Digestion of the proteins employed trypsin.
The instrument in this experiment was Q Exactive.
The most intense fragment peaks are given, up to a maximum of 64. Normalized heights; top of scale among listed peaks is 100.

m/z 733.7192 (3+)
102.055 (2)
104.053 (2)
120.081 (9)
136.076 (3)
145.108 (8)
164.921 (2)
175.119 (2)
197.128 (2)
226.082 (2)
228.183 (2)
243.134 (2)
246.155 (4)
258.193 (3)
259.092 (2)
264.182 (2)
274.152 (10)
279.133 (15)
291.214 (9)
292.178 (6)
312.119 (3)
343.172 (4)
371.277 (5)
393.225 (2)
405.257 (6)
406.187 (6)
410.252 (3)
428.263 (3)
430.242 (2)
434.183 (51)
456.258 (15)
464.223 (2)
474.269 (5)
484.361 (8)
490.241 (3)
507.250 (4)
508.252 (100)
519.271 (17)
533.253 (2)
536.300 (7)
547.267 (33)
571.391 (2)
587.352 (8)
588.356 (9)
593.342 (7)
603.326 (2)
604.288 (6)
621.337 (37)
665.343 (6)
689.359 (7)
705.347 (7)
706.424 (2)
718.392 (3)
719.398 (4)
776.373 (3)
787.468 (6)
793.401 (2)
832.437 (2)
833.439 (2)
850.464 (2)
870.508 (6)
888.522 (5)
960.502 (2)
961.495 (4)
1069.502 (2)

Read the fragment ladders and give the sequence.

Precursor record: m/z 733.7192 | charge 3+ | neutral mass 2198.136 Da.

y series, C-terminal end first, starting from the mass of water plus a proton (19.018):
y1 291.214: +272.196 = K(+144.10)
y2 405.257: +114.043 = N
y3 536.300: +131.043 = M
y4 665.343: +129.043 = E
y5 793.401: +128.058 = Q
y7 1069.502: +276.101 = possibly E + F (order not shown)
What remains between the final y ion and the whole peptide (MH+)? 1129.64 = an unresolved gap

b ladder, read from the N-terminal end, beginning with a proton (1.007):
b1 258.193: +257.186 = L/I with the terminal +144.10
b2 371.277: +113.084 = L/I
b3 484.361: +113.084 = L/I
b4 571.391: +87.030 = S
b6 787.468: +216.077 = possibly D + T, or E + S (order not shown)
b7 888.522: +101.054 = T

Given the precursor mass, the b ion at 888.522 and the y ion at 1069.502 break bonds that are 242.13 apart: possibly E + L/I (order not shown)

So far the sequence reads [+144.1021]-LLLS{216.077}T{242.13}{276.101}QEMNK[+144.1021], with masses in place of the unread parts. I and L are not distinguished.

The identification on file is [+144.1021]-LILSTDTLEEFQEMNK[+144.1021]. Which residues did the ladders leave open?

- TD: calculated 216.075, observed 216.077
- LE: calculated 242.127, observed 242.13
- EF: calculated 276.111, observed 276.101
The whole peptide comes to 2198.138 Da, against 2198.136 measured.

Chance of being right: 99%
Assignments:
* 291.214 = y1+
* 405.257 = y2+
* 536.300 = y3+
* 665.343 = y4+
* 793.401 = y5+
* 1069.502 = y7+
* 258.193 = b1+
* 371.277 = b2+
* 484.361 = b3+
* 571.391 = b4+
* 787.468 = b6+
* 888.522 = b7+
* 519.271 = y3-NH3+
* 776.373 = y5-NH3+
* 870.508 = b7-H2O+
* 102.055 = immonium E
* 104.053 = immonium M
* 120.081 = immonium F
* 145.108 = cleaved tag